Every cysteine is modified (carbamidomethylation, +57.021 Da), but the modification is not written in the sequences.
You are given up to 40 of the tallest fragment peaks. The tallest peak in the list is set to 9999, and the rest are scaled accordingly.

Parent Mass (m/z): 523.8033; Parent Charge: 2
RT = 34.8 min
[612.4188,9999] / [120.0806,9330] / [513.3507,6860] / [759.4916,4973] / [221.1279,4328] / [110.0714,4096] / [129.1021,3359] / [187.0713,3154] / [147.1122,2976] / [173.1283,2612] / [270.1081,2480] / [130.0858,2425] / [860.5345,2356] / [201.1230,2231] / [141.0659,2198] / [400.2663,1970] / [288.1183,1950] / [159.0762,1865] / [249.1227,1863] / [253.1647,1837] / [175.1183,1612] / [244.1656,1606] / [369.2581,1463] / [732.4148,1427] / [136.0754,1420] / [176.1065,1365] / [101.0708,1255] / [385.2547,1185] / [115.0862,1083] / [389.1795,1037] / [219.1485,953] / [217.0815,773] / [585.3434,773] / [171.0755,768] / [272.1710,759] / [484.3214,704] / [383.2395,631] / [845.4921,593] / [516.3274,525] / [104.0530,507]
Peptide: ADTFVIRPK [secure]
Modified residues: none
Share of listed intensity explained: 70%
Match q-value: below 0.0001
Protein: Flavodoxin-like domain-containing protein (HMPREF9195_00591, A0AA87NNM0)
Protein positions: 65-73
Measured neutral mass: 1045.592 Da
Stretches of unproven order: A1-D2
Ion assignments: [(120.0806, "immonium F"), (129.1021, "y1-H2O"), (130.0858, "y1-NH3"), (147.1122, "y1"), (159.0762, "a2"), (187.0713, "b2"), (217.0815, "DT internal"), (221.1279, "TF-CO internal"), (244.1656, "y2"), (249.1227, "TF internal"), (270.1081, "b3-H2O"), (288.1183, "b3"), (369.2581, "VIR internal"), (383.2395, "y3-NH3"), (400.2663, "y3"), (513.3507, "y4"), (516.3274, "FVIR internal"), (612.4188, "y5"), (759.4916, "y6"), (860.5345, "y7")]

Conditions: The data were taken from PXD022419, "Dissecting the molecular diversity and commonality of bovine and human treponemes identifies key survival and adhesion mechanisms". Cleavage enzyme: trypsin. Analysis was carried out on Q Exactive.